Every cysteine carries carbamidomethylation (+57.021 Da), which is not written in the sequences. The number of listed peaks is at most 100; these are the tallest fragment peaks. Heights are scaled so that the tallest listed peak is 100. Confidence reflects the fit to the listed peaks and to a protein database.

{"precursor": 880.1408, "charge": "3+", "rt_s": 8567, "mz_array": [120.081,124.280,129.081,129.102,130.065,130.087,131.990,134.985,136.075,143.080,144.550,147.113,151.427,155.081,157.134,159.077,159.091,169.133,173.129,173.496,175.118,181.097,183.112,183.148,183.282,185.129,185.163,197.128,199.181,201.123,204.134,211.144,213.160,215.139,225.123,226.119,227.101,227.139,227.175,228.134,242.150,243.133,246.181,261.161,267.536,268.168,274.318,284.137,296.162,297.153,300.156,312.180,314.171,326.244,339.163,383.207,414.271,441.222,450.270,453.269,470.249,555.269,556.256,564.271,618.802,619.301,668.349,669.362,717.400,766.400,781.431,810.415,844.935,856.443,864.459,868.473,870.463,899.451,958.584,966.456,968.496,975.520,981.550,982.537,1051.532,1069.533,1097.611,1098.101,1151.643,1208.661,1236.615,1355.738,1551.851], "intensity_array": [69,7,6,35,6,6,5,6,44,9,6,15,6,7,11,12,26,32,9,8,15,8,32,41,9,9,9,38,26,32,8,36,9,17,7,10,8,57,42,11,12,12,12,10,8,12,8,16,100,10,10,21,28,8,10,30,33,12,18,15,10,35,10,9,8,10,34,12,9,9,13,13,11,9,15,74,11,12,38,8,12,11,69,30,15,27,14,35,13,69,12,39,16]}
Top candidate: IPWVSGTSASTPVFGGILSLINEHR (prob. 99%)
Mods: none | Elemental formula: C120H188N32O35 | Calculated mass: 2637.3915 Da | Error: +3.4 ppm | Matched intensity: 38% | Protein match: Tripeptidyl-peptidase 1 (TPP1, O14773) | Organism: Homo sapiens | Order not fixed by the main ion series: I1-P2, W3-A9, S10-T11, P12-V13, G16-I17
Peak identities:
| m/z | ion |
|---|---|
| 120.081 | F immonium |
| 159.091 | W immonium |
| 175.118 | y(1) |
| 183.148 | a(2) |
| 211.144 | b(2) |
| 228.134 | internal GGI |
| 312.180 | y(2) |
| 383.207 | internal PWV |
| 441.222 | y(3) |
| 555.269 | y(4) |
| 668.349 | y(5) |
| 669.362 | y(12)-H2O 2+ |
| 781.431 | y(6) |
| 810.415 | b(8)-H2O |
| 868.473 | y(7) |
| 870.463 | y(16) 2+ |
| 899.451 | b(9) |
| 968.496 | b(10)-H2O |
| 981.550 | y(8) |
| 1069.533 | b(11)-H2O |
| 1151.643 | y(10) |
| 1208.661 | y(11) |
| 1355.738 | y(12) |
| 1551.851 | y(14) |

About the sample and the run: Sample from Homo sapiens. Conditions of this sample: strain: HCA2-hTert; material: primary fibroblasts; genotype: wild type; treatment: heavy SILAC labeling (13C6 Arg, 13C6 Lys); time: 2 days of labeling; medium: SILAC MEM with 15% dialyzed FBS; setting: confluent quiescent culture. Fragmentation by HCD.